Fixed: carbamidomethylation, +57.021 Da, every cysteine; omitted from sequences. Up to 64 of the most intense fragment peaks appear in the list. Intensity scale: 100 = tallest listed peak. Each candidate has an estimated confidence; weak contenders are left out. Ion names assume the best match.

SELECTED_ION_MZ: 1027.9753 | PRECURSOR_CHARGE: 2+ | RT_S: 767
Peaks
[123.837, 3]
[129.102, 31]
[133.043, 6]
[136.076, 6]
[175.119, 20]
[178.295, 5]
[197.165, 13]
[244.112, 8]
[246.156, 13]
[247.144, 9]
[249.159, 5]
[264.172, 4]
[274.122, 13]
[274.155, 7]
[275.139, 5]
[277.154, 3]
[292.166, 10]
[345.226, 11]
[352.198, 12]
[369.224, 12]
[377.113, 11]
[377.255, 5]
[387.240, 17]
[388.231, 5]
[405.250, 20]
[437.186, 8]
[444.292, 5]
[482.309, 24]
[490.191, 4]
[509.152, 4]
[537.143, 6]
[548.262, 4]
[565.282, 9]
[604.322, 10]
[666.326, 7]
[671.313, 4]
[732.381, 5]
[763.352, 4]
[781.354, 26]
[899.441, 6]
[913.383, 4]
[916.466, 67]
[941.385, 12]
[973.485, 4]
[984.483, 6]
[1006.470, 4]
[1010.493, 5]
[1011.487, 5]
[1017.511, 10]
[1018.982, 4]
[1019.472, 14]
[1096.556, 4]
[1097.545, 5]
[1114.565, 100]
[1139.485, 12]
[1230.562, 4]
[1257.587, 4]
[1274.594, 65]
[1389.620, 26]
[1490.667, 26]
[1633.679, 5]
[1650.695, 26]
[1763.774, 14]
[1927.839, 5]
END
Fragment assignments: 175.119 = y1 +R; 246.156 = y2 +A; 345.226 = y3 +V; 444.292 = y4 +V; 604.322 = y5 +C; 732.381 = y6 +Q; 916.466 = y8 +PS; 1017.511 = y9 +T; 1114.565 = y10 +P; 1274.594 = y11 +C; 1389.620 = y12 +D; 1490.667 = y13 +T; 1650.695 = y14 +C; 1763.774 = y15 +L; 292.166 = b2 +KY; 405.250 = b3 +L; 565.282 = b4 +C; 666.326 = b5 +T; 781.354 = b6 +D; 941.385 = b7 +C; 1139.485 = b9 +PT; 899.441 = y8-NH3; 1096.556 = y10-H2O; 1097.545 = y10-NH3; 1633.679 = y14-NH3; 274.155 = b2-H2O; 275.139 = b2-NH3; 387.240 = b3-H2O; 264.172 = a2; 377.255 = a3; 913.383 = a7; 249.159 = YL-CO internal; 274.122 = LC internal; 277.154 = YL internal; 377.113 = CTD internal; 437.186 = YLC internal; 537.143 = CTDC internal; 671.313 = PSQCVV internal; 133.043 = imm C(cam); 136.076 = imm Y
First choice: KYLCTDCPTPSQCVVAR
Confidence: 99%
Elemental formula: C85H139N25O28S3 | Monoisotopic mass: 2053.9384 Da | Intensity explained: 76% | Precursor neutral mass: 2053.936 Da | Order not shown by the fragments: K1-Y2, P10-S11

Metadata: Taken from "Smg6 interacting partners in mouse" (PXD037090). The biological source of the sample is Mus musculus. Experimental condition: material: chromatoid body from testis; genotype: control (Smg6 floxed, Ngn3-Cre negative); extract: DDX4 immunoprecipitation (chromatoid body isolation). Digestion protease: trypsin. Instrument = LTQ Orbitrap Elite; fragmentation = HCD.